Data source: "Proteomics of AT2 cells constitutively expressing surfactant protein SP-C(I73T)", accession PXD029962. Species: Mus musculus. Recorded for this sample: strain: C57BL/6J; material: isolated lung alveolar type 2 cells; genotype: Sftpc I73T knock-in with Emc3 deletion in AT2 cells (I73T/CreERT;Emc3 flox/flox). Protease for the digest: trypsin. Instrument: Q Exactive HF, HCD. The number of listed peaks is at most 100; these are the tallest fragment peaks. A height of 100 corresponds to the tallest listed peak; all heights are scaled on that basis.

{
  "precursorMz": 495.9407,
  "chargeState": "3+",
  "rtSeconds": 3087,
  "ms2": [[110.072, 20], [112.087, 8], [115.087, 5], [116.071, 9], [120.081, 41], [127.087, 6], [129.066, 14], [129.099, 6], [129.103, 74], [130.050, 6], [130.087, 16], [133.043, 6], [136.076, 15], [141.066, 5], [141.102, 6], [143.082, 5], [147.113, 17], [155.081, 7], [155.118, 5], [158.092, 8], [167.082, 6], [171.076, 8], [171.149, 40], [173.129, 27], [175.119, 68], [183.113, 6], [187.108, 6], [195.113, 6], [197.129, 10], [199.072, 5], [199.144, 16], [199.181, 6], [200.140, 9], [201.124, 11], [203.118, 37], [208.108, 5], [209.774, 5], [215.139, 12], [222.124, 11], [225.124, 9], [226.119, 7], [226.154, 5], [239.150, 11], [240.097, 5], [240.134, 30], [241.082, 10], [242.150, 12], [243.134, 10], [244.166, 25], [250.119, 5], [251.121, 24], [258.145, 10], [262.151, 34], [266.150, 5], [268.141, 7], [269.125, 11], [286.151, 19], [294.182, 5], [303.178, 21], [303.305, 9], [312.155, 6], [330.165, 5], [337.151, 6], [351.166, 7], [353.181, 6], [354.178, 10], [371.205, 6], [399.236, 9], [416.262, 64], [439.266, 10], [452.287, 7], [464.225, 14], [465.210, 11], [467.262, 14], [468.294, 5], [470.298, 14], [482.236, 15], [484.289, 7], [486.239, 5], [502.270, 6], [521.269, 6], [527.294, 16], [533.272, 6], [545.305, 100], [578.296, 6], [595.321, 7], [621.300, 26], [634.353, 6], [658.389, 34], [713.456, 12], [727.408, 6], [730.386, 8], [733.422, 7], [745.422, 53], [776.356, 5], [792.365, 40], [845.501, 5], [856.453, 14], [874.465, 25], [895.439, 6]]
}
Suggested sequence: QKNLQESLELQR
Reliability: 0.99
Modified residues: none; Monoisotopic mass: 1484.7947 Da; Share of listed intensity explained: 40%; Backbone bonds with an ion: 9 of 11; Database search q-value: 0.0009; Protein match: Ciliary rootlet coiled-coil protein 2 (Crocc2, F6XLV1); Protein's organism: Mus musculus
What each peak is: y4 at 545.305, y1 at 175.119, y3 at 416.262, y6 at 745.422, b2-H2O^2 at 120.081, y5 at 658.389, b2-NH3 at 240.134, y7 at 874.465, y2 at 303.178, y2-NH3 at 286.151, y4-H2O at 527.294, b4-NH3 at 467.262, y7-H2O at 856.453, b2-H2O at 239.150, b3-NH3 at 354.178, y3-NH3 at 399.236, y1-NH3 at 158.092, Imm-R-NH3 at 112.087, b4 at 484.289, b5-NH3 at 595.321, b3 at 371.205, int(ESL-H2O) at 312.155, y6-H2O at 727.408, int(ESL) at 330.165